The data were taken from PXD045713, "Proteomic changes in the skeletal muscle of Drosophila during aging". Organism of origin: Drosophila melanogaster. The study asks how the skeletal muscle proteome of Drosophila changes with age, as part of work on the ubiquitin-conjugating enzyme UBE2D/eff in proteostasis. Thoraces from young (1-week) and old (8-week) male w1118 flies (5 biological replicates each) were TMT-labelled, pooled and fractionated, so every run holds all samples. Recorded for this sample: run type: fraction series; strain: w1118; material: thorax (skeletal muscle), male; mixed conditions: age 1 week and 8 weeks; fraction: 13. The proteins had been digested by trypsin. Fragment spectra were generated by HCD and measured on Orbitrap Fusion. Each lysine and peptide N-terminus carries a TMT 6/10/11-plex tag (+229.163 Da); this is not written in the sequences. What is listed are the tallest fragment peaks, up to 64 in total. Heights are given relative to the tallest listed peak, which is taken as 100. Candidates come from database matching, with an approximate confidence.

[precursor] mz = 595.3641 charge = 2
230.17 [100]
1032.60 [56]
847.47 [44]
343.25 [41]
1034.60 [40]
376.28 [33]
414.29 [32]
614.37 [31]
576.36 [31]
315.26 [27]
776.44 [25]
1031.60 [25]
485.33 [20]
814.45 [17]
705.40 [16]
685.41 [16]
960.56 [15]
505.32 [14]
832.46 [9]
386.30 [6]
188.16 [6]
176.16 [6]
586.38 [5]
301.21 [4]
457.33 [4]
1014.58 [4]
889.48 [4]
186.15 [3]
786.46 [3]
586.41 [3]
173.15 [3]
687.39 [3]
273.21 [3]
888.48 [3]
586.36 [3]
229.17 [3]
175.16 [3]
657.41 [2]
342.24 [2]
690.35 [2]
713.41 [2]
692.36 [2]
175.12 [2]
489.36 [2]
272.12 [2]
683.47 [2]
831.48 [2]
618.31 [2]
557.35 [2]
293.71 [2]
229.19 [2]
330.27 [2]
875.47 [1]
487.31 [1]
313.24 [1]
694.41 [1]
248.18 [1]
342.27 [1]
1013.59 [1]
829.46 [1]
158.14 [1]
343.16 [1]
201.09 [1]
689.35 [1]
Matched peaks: y1 (376.28), y2 (505.32), y3 (576.36), y4 (705.40), y5 (776.44), y6 (847.47), b1 (343.25), b2 (414.29), b3 (485.33), b4 (614.37), b5 (685.41), b6 (814.45), y2-H2O (487.31), y4-H2O (687.39), y6-H2O (829.46), a1 (315.26), a2 (386.30), a3 (457.33), a4 (586.38), a5 (657.41), a6 (786.46), precursor-H2O++ (586.36), int(AE) (201.09), int(AAE) (272.12), int(AAEA) (343.16), whole tag (230.17)
First choice: LAAEAEK (prob. 0.99)
Mods: only the fixed ones; Chemical formula: C47[13C]8H94N10[15N]2O16; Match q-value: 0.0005; From protein: Cysteine--tRNA ligase, cytoplasmic (CysRS, Q7KN90); Residues: 651-657; Measured neutral mass: 1188.714 Da